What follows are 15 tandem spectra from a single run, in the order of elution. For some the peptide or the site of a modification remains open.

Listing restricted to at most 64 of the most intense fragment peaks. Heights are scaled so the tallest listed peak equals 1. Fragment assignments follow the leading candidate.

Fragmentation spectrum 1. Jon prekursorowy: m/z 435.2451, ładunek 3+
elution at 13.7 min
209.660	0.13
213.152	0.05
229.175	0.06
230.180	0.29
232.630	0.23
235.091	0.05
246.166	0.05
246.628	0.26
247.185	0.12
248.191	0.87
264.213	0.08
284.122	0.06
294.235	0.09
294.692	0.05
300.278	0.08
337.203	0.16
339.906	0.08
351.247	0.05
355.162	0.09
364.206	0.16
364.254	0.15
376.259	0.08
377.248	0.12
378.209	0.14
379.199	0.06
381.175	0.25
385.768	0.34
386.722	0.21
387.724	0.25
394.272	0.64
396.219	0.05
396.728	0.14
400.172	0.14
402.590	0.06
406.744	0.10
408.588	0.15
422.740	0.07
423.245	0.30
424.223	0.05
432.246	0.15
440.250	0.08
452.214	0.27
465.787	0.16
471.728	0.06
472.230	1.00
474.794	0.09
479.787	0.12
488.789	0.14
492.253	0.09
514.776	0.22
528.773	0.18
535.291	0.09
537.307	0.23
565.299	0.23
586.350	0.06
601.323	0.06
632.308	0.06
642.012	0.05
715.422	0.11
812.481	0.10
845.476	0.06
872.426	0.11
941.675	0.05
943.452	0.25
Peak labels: 472.230 b8 2+, 248.191 y2, 394.272 b3-H3PO4, 423.245 b8-H3PO4 2+, 230.180 y2-H2O, 452.214 internal PPADA, 246.628 b3 2+, 387.724 b7-H3PO4 2+, 381.175 internal PPAD, 943.452 b8, 565.299 internal PPADAI, 528.773 b9 2+, 479.787 b9-H3PO4 2+, 715.422 y7, 812.481 y8, 406.744 y8 2+, 355.162 internal PADA, 492.253 b3, 379.199 b6 2+, 402.590 p-H3PO4 3+, 284.122 internal PAD, 845.476 b8-H3PO4, 246.166 b4-H3PO4 2+, 294.692 b5-H3PO4 2+
Peptide candidates: {"R[+6.0201]R[+6.0201]S[+79.9663]PPADAIPK[+4.0251]": "99%"}

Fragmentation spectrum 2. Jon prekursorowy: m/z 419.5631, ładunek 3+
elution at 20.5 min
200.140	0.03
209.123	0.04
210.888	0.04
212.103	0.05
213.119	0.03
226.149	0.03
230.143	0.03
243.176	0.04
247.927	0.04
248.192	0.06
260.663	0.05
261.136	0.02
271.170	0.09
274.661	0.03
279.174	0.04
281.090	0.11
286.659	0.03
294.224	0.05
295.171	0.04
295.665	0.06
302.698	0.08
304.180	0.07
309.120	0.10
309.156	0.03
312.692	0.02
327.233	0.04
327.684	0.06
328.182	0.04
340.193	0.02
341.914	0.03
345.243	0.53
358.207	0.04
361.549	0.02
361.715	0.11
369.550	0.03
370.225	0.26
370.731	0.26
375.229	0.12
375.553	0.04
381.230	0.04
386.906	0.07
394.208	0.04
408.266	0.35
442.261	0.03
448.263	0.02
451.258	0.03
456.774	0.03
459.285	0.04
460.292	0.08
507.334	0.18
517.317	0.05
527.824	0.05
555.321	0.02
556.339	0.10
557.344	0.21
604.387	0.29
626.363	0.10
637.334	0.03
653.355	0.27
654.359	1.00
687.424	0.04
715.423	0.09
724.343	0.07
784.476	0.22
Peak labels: 408.266 y3, 604.387 y5, 784.476 y7-H3PO4, 507.334 y4, 375.229 b3, 302.698 y5 2+, 386.906 p-H3PO4 3+, 294.224 y2, 687.424 y6-H3PO4, 230.143 b2-NH3, 456.774 y8-H3PO4 2+, 555.321 b5-H3PO4
Peptide candidates: {"NK[+4.0251]QPT[+79.9663]PVNIR[+6.0201]": "99%"}

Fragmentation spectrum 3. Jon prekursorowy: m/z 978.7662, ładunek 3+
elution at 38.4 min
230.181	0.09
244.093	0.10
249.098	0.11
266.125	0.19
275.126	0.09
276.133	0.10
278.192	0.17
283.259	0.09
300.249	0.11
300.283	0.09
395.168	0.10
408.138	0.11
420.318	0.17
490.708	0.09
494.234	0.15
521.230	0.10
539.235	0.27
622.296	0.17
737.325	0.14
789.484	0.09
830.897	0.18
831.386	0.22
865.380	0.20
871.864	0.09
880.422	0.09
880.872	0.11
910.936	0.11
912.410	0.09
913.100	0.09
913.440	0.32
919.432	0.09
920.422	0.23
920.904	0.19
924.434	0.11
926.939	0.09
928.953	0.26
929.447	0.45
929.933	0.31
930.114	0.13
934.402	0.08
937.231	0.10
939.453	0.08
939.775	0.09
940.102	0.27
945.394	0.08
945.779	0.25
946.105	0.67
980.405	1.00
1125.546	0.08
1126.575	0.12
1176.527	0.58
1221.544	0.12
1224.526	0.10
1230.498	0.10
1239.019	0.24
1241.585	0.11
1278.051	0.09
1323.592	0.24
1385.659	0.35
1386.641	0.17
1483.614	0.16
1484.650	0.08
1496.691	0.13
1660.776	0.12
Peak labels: 980.405 b8, 946.105 p-H3PO4 3+, 1176.527 b10, 929.447 y17-H3PO4 2+ iso1, 1385.659 y13-H3PO4, 539.235 b9 2+, 928.953 y17-H3PO4 2+, 1323.592 b11, 920.422 y16-H2O 2+, 865.380 b7, 266.125 b2, 920.904 y16-NH3 2+, 830.897 y15-H3PO4 2+, 420.318 y3, 622.296 b5, 1483.614 y13, 494.234 b4, 737.325 b6, 1126.575 y10-H3PO4, 1660.776 y15-H3PO4, 1241.585 y11-H3PO4, 249.098 b2-NH3, 276.133 internal FQ, 244.093 internal QD, 395.168 b3, 283.259 y2, 880.422 y16-H3PO4 2+, 490.708 b8 2+, 934.402 b17-NH3 2+
Peptide candidates: {"HQEVQDQDPVFQGSDSSGYQS[+79.9663]DHK[+4.0251]K[+4.0251]": "50%", "HQEVQDQDPVFQGSDSS[+79.9663]GYQSDHK[+4.0251]K[+4.0251]": "30%", "HQEVQDQDPVFQGSDS[+79.9663]SGYQSDHK[+4.0251]K[+4.0251]": "20%"}
Positional isomers that this scan does not fully resolve.

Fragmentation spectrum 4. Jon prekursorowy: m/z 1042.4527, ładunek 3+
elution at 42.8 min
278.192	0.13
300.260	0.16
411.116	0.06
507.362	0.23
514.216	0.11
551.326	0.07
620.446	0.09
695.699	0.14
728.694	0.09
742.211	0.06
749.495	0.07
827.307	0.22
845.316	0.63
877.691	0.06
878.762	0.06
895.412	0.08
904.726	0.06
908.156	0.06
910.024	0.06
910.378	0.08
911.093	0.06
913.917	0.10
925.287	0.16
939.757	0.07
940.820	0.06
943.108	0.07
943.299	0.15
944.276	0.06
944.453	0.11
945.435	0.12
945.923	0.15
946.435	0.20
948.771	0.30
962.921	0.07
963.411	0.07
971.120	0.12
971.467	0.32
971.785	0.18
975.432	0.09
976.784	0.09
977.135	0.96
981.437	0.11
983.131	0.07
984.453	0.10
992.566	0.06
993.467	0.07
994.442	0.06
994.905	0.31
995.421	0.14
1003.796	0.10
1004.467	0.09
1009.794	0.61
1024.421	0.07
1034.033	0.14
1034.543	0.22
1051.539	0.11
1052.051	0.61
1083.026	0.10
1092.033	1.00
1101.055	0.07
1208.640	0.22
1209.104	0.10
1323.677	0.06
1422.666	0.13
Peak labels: 1092.033 y18 2+, 845.316 b8-H3PO4, 1009.794 p-H3PO4 3+, 507.362 y4, 1208.640 y10, 925.287 b8-H2O, 943.299 b8, 278.192 y2, 514.216 b5-H3PO4, 1083.026 y18-H2O 2+, 913.917 y15 2+, 620.446 y5, 910.378 b16-H3PO4 2+, 749.495 y6, 1323.677 y11, 992.566 y8
Peptide candidates: {"IS[+79.9663]DSESEDPPR[+6.0201]HQAS[+79.9663]DSENEELPK[+4.0251]PR[+6.0201]": "35%", "ISDS[+79.9663]ESEDPPR[+6.0201]HQAS[+79.9663]DSENEELPK[+4.0251]PR[+6.0201]": "30%", "ISDSES[+79.9663]EDPPR[+6.0201]HQAS[+79.9663]DSENEELPK[+4.0251]PR[+6.0201]": "20%"}
Positional isomers that this scan does not fully resolve.

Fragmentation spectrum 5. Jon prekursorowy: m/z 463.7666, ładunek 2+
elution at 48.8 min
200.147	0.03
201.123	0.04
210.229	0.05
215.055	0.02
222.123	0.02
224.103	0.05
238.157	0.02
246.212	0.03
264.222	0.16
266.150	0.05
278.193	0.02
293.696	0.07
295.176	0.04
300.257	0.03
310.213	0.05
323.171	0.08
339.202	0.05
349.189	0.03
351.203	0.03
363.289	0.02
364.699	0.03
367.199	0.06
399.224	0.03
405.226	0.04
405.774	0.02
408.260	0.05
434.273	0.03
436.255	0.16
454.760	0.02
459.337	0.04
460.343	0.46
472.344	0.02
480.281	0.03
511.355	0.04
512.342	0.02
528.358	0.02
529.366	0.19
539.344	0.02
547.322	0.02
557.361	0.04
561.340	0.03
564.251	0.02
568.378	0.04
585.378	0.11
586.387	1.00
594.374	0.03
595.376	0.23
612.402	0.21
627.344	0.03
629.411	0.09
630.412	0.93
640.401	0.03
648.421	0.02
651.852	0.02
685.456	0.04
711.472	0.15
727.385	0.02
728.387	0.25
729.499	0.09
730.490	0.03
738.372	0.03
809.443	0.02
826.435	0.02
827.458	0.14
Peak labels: 630.412 y6-H3PO4, 460.343 y4, 728.387 y6, 529.366 y5-H3PO4, 264.222 y2, 827.458 y7, 310.213 internal PVL, 405.226 y7-H2O 2+, 364.699 y6 2+, 627.344 y5, 246.212 y2-H2O, 454.760 p-H2O 2+, 809.443 y7-H2O, 363.289 y3
Peptide candidates: {"VVTS[+79.9663]PVLK[+4.0251]": "99%"}

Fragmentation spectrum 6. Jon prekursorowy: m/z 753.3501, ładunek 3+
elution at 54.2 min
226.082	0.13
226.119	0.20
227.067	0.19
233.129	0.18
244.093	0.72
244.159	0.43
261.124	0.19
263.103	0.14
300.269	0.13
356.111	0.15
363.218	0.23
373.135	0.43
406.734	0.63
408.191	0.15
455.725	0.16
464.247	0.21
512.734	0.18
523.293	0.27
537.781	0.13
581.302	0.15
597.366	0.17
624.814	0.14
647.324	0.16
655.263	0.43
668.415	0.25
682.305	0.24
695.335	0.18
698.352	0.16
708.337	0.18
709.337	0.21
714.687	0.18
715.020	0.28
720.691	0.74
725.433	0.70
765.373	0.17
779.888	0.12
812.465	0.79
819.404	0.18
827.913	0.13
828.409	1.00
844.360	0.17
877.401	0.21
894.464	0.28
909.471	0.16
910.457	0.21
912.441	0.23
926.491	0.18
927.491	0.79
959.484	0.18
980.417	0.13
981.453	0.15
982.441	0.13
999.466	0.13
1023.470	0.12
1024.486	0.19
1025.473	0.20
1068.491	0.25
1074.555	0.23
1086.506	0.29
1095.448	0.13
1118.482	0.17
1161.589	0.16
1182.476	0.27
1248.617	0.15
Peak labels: 828.409 y15-H3PO4 2+, 812.465 y8-H3PO4, 927.491 y9-H3PO4, 720.691 p-H3PO4 3+, 244.093 b2, 725.433 y7-H3PO4, 406.734 y8-H3PO4 2+, 373.135 b3, 1086.506 b9, 894.464 y16-H3PO4 2+, 668.415 y6-H3PO4, 1068.491 b9-H2O, 1074.555 y10-H3PO4, 912.441 b7, 363.218 y7-H3PO4 2+, 877.401 y15 2+, 464.247 y9-H3PO4 2+, 1025.473 y9, 227.067 b2-NH3, 261.124 internal PY, 233.129 internal PY-CO, 765.373 b6, 597.366 y5-H3PO4, 698.352 y13-H3PO4 2+, 1161.589 y11-H3PO4, 455.725 y8 2+, 981.453 b8-H2O, 356.111 b3-NH3, 408.191 internal PYF, 1248.617 y12-H3PO4, 581.302 y11-H3PO4 2+, 624.814 y12-H3PO4 2+, 263.103 internal FD, 999.466 b8, 537.781 y10-H3PO4 2+, 226.082 b2-H2O, 982.441 b8-NH3, 779.888 y14-H3PO4 2+
Peptide candidates: {"DQEK[+4.0251]PYFSSFDSGAS[+79.9663]TNR[+6.0201]K[+4.0251]": "50%", "DQEK[+4.0251]PYFSSFDSGAST[+79.9663]NR[+6.0201]K[+4.0251]": "45%"}
Positional isomers that this scan does not fully resolve.

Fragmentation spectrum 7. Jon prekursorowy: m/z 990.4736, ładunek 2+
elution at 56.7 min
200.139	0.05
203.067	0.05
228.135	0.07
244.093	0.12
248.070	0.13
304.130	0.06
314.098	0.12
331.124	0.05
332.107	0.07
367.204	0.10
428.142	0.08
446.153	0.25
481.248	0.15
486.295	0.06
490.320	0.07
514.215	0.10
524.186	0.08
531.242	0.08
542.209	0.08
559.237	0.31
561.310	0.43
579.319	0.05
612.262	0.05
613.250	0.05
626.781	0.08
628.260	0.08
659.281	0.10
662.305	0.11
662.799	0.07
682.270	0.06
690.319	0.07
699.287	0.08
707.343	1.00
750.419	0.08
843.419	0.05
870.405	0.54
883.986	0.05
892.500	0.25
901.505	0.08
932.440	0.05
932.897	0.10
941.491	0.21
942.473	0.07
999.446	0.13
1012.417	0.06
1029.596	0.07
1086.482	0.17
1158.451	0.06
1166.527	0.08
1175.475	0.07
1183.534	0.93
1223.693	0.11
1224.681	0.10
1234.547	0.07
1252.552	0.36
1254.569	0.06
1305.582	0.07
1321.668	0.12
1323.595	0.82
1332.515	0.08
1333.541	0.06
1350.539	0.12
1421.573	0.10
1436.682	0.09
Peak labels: 561.310 b5-H3PO4, 941.491 p-H3PO4 2+, 1321.668 y12, 1223.693 y12-H3PO4, 659.281 b5, 1436.682 y13, 750.419 y7, 1029.596 y10-H3PO4
Peptide candidates: {"R[+6.0201]TLS[+79.9663]DPPS[+79.9663]PLPHGPPNK[+4.0251]": "35%", "R[+6.0201]T[+79.9663]LSDPPS[+79.9663]PLPHGPPNK[+4.0251]": "5%", "another sequence or form": "60%"}
Positional isomers that this scan does not fully resolve.

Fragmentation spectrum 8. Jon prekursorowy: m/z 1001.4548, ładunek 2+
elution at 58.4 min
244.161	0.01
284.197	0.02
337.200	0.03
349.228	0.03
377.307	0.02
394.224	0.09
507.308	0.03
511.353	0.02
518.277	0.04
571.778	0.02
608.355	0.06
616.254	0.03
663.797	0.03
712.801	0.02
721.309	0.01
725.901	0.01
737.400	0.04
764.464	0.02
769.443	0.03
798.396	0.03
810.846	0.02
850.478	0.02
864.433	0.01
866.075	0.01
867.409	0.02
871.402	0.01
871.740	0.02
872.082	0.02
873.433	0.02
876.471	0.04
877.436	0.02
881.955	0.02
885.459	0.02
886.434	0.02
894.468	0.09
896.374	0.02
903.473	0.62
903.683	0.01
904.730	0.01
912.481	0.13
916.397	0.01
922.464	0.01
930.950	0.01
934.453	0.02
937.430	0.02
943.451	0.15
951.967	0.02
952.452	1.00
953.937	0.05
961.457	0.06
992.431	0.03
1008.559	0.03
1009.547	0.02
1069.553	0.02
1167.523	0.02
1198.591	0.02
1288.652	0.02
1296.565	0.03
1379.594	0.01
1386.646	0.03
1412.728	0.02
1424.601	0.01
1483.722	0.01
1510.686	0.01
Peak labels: 952.452 p-H3PO4 2+, 394.224 y4, 608.355 y6, 518.277 b5-H3PO4, 737.400 y7, 337.200 y3, 507.308 y5, 992.431 p-H2O 2+, 1008.559 y10, 1296.565 b12-H3PO4, 616.254 b5, 1386.646 y13, 1167.523 b11-H3PO4, 873.433 y16-H3PO4 2+, 850.478 y8, 1288.652 y13-H3PO4, 896.374 b8-H3PO4, 1510.686 b14-H3PO4, 725.901 y14-H3PO4 2+
Peptide candidates: {"ASQS[+79.9663]R[+6.0201]PNS[+79.9663]SALETLGGEK[+4.0251]": "60%", "AS[+79.9663]QSR[+6.0201]PNS[+79.9663]SALETLGGEK[+4.0251]": "30%"}
Positional isomers that this scan does not fully resolve.

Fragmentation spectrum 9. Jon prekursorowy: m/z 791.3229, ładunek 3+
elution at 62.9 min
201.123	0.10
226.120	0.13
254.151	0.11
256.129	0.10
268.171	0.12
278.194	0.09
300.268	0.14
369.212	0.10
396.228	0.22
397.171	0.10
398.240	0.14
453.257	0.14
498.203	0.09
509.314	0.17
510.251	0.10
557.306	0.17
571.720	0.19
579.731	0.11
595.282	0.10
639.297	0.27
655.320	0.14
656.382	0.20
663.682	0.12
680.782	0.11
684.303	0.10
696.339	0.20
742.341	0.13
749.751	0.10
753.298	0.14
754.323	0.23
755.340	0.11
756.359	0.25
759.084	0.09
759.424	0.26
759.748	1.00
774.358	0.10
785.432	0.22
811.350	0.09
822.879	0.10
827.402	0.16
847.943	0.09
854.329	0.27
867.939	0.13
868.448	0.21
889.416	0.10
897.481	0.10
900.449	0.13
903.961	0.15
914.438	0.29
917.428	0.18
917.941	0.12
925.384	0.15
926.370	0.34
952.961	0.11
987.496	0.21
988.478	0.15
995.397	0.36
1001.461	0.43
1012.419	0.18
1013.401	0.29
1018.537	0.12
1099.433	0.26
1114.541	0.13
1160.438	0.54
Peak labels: 1013.401 y18-NH3 2+, 396.228 y3, 785.432 y6, 987.496 y8, 656.382 y5, 509.314 y4, 900.449 y7, 268.171 y2, 579.731 b11-H3PO4 2+
Peptide candidates: {"S[+79.9663]R[+6.0201]INS[+79.9663]SGESGDESDEFLQSR[+6.0201]": "20%", "S[+79.9663]R[+6.0201]INSS[+79.9663]GESGDESDEFLQSR[+6.0201]": "20%", "S[+79.9663]R[+6.0201]INSSGES[+79.9663]GDESDEFLQSR[+6.0201]": "15%", "SR[+6.0201]INS[+79.9663]SGES[+79.9663]GDESDEFLQSR[+6.0201]": "15%", "another sequence or form": "30%"}
Positional isomers that this scan does not fully resolve.

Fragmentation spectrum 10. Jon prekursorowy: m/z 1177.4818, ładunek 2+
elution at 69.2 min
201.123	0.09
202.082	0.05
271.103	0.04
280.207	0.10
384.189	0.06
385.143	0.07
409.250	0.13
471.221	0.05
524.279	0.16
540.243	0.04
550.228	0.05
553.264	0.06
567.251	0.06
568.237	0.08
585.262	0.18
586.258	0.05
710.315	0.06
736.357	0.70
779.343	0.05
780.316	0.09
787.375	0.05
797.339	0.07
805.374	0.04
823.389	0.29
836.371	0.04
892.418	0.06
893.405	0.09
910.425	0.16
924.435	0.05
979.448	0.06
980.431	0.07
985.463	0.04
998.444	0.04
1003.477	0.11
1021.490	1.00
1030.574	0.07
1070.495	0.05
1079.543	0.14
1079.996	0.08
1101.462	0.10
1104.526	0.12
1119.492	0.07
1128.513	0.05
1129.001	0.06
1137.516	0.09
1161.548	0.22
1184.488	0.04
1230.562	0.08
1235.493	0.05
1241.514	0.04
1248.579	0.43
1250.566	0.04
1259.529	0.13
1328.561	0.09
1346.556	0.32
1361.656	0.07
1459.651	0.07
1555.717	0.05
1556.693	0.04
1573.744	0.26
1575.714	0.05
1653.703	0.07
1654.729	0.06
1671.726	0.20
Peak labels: 1021.490 y9, 736.357 y6, 1248.579 y12-H3PO4, 1346.556 y12, 823.389 y7, 1573.744 y15-H3PO4, 1161.548 y11-H3PO4, 1671.726 y15, 585.262 b6-H3PO4, 910.425 b9-H3PO4, 524.279 y4, 1259.529 y11, 409.250 y3, 1104.526 y10-H3PO4, 1003.477 y9-H2O, 280.207 y2, 1328.561 y12-H2O, 201.123 b2, 1653.703 y15-H2O, 1361.656 y13-H3PO4, 1459.651 y13, 797.339 b8-H3PO4, 384.189 b4-H3PO4, 787.375 y15-H3PO4 2+, 1235.493 b12-H3PO4, 924.435 y8, 202.082 internal NS, 471.221 b5-H3PO4, 1184.488 y10-H2O, 836.371 y15 2+, 1241.514 y11-H2O, 805.374 y7-H2O
Peptide candidates: {"SLS[+79.9663]NSNPDISGT[+79.9663]PTSPDDEVR[+6.0201]": "55%", "SLSNS[+79.9663]NPDISGT[+79.9663]PTSPDDEVR[+6.0201]": "40%"}
Positional isomers that this scan does not fully resolve.

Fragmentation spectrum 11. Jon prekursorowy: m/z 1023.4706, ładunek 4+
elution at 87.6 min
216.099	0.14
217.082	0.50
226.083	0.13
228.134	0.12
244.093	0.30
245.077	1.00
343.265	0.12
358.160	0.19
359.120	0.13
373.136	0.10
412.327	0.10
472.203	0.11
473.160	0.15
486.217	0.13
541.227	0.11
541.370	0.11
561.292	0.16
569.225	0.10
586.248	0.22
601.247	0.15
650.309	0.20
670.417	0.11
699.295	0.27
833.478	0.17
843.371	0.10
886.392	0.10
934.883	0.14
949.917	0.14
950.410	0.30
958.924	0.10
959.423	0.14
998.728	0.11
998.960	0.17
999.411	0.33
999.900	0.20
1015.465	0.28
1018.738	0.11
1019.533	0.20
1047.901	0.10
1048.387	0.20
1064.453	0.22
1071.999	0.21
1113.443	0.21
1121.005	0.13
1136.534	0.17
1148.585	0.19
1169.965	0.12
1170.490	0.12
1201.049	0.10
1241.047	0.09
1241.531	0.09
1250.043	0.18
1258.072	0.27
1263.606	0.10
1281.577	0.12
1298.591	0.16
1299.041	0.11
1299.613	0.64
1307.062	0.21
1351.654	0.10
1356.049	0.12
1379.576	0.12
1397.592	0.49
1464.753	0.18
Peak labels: 1299.613 y12-H3PO4, 1397.592 y12, 999.411 b9-H2O, 244.093 b2, 699.295 y12 2+, 586.248 b5, 650.309 y12-H3PO4 2+, 561.292 y5, 473.160 b4, 216.099 a2, 934.883 y16-NH3 2+, 226.083 b2-H2O, 359.120 b3, 343.265 internal PLK[+4.0251], 1379.576 y12-H2O, 472.203 internal EDNI, 569.225 b5-NH3
Peptide candidates: {"NEDNIMTAQNVPLK[+4.0251]PQTSGYTC[+57.0215]NIPTES[+79.9663]NLDSGEHK[+4.0251]": "50%", "NEDNIMTAQNVPLK[+4.0251]PQTSGYTC[+57.0215]NIPT[+79.9663]ESNLDSGEHK[+4.0251]": "10%", "another sequence or form": "40%"}
Positional isomers that this scan does not fully resolve.

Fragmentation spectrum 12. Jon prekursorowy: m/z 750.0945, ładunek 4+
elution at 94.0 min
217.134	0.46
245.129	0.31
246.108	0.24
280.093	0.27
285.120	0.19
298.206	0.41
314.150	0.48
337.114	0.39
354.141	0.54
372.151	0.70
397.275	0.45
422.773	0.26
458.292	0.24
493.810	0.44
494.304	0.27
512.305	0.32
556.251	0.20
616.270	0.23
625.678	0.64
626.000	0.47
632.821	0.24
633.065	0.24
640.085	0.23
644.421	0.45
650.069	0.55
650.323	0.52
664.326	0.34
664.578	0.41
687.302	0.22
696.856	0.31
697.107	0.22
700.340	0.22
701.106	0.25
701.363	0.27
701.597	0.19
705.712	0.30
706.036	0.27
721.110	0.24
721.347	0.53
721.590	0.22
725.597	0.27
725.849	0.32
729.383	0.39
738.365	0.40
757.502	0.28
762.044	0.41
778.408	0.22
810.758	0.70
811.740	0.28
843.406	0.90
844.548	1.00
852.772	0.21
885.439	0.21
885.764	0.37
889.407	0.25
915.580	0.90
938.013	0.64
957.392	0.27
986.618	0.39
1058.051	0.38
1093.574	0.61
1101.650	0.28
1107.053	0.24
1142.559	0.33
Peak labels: 844.548 y7, 843.406 y23 3+, 915.580 y8, 372.151 b5-H3PO4, 938.013 y17 2+, 625.678 y17 3+, 1093.574 y21-H3PO4 2+, 217.134 internal PF-CO, 397.275 y3, 644.421 y5, 493.810 y9 2+, 762.044 y21 3+, 298.206 y2, 738.365 y20 3+, 986.618 y9, 1058.051 y20-H3PO4 2+, 1142.559 y21 2+, 512.305 y4, 725.849 p-H3PO4 4+ iso1, 245.129 internal PF, 757.502 y6, 1101.650 y10, 725.597 p-H3PO4 4+, 957.392 b19-H3PO4 2+, 422.773 y7 2+, 1107.053 y20 2+, 458.292 y8 2+, 246.108 b3, 616.270 b7-H3PO4, 687.302 b8-H3PO4, 285.120 b4-H2O
Peptide candidates: {"TGSGS[+79.9663]PFAGNS[+79.9663]PAR[+6.0201]EGEQDAASLK[+4.0251]DVFK[+4.0251]": "85%", "TGS[+79.9663]GSPFAGNS[+79.9663]PAR[+6.0201]EGEQDAASLK[+4.0251]DVFK[+4.0251]": "10%", "T[+79.9663]GSGSPFAGNS[+79.9663]PAR[+6.0201]EGEQDAASLK[+4.0251]DVFK[+4.0251]": "5%"}
Positional isomers that this scan does not fully resolve.

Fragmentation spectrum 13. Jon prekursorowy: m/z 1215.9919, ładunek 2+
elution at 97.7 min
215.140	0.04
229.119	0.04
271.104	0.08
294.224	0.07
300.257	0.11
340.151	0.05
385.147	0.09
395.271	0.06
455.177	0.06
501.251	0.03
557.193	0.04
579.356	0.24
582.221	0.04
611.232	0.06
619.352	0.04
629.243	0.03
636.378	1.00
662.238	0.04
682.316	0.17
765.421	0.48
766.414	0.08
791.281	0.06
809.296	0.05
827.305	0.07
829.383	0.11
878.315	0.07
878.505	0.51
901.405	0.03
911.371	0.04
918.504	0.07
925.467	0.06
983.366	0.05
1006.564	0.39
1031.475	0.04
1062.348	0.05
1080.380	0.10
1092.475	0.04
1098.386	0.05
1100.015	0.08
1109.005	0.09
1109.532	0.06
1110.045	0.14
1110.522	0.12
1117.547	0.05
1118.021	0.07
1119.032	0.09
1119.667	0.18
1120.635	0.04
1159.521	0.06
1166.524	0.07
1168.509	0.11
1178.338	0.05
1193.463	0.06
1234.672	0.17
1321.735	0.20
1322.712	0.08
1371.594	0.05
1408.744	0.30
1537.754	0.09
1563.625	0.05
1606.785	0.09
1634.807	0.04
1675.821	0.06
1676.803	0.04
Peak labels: 636.378 y6, 878.505 y8, 765.421 y7, 1006.564 y9, 1408.744 y13, 579.356 y5, 1234.672 y11, 294.224 y2, 455.177 b4-H2O, 395.271 y3, 340.151 b3-H2O, 619.352 y6-NH3, 215.140 a2, 229.119 internal LD, 629.243 b6-H3PO4
Peptide candidates: {"ELDDS[+79.9663]SS[+79.9663]ESSDLQLEGPSTLR[+6.0201]": "45%", "ELDDSS[+79.9663]S[+79.9663]ESSDLQLEGPSTLR[+6.0201]": "40%", "another sequence or form": "15%"}
Positional isomers that this scan does not fully resolve.

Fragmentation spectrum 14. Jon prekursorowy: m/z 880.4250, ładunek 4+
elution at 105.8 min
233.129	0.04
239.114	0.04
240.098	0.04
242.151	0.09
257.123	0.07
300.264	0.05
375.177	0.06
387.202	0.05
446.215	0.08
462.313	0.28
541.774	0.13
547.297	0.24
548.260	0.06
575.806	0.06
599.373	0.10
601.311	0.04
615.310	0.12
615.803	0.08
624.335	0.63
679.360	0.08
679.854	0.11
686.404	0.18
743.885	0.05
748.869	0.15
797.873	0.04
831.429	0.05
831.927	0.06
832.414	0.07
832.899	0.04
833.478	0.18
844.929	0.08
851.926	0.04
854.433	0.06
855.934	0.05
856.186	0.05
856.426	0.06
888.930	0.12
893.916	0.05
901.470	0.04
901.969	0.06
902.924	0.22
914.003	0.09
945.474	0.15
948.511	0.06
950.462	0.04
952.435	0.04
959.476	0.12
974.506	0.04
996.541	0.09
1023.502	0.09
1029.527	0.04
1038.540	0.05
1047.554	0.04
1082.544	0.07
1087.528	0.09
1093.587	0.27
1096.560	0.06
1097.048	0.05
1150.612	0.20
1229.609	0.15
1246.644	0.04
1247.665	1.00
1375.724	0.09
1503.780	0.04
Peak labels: 1247.665 y11, 624.335 y11 2+, 462.313 y4, 1093.587 y9, 547.297 y9 2+, 902.924 b17-H3PO4 2+, 1150.612 y10, 686.404 y6, 833.478 y7, 1229.609 b12-H3PO4, 945.474 b10-H3PO4, 541.774 b11-H3PO4 2+, 615.310 b12-H3PO4 2+, 959.476 b18-H3PO4 2+, 679.854 y12-NH3 2+, 599.373 y5, 1375.724 y12, 242.151 internal IQ, 1023.502 b19-H3PO4 2+, 996.541 y8, 1087.528 b20-H3PO4 2+, 914.003 y16 2+, 679.360 y12-H2O 2+, 446.215 b5-H3PO4, 257.123 internal QQ, 1082.544 b11-H3PO4, 375.177 b4-H3PO4, 575.806 y10 2+, 1096.560 y19 2+, 948.511 y17-H3PO4 2+, 856.186 p-H3PO4 4+ iso1, 855.934 p-H3PO4 4+, 743.885 y13-NH3 2+, 1503.780 y13
Peptide candidates: {"AS[+79.9663]PHATPSTLHFPTS[+79.9663]PIIQQPGPYFSHPAIR[+6.0201]": "85%", "ASPHAT[+79.9663]PSTLHFPTS[+79.9663]PIIQQPGPYFSHPAIR[+6.0201]": "5%"}
Positional isomers that this scan does not fully resolve.

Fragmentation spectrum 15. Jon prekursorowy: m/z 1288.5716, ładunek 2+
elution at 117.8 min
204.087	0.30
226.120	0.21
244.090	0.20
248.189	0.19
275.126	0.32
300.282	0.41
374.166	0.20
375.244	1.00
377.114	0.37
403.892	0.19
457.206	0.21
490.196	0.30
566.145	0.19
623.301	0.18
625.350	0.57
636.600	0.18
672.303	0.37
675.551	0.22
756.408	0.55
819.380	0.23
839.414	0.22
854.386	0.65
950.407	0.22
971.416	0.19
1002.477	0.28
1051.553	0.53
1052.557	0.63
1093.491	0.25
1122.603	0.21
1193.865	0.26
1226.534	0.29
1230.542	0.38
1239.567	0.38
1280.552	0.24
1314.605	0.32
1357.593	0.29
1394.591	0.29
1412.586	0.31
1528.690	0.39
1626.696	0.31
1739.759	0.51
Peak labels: 375.244 y3, 854.386 y7, 756.408 y7-H3PO4, 1739.759 y15, 1528.690 y14-H3PO4, 1239.567 p-H3PO4 2+, 377.114 b3, 1314.605 y12-H3PO4, 1412.586 y12, 1626.696 y14, 490.196 b4, 1226.534 y10, 1394.591 y12-H2O, 1093.491 y9-H2O, 819.380 b7-H2O
Peptide candidates: {"SC[+57.0215]ELFSIIDVDADQEPSQS[+79.9663]PPR[+6.0201]": "80%", "SC[+57.0215]ELFSIIDVDADQEPS[+79.9663]QSPPR[+6.0201]": "10%"}
Positional isomers that this scan does not fully resolve.

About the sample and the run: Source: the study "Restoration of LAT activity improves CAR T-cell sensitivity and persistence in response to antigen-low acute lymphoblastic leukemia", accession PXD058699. Taxon: Homo sapiens. Experimental condition: strain: Jurkat (CD22BBz CAR clone) co-incubated with NALM6; material: cells; time: 15 min co-incubation; extract: phosphopeptides (TiO2 and Fe-NTA enrichment); fraction: high pH fraction 5. Cleavage enzyme: trypsin. Setup: Q Exactive HF-X, HCD.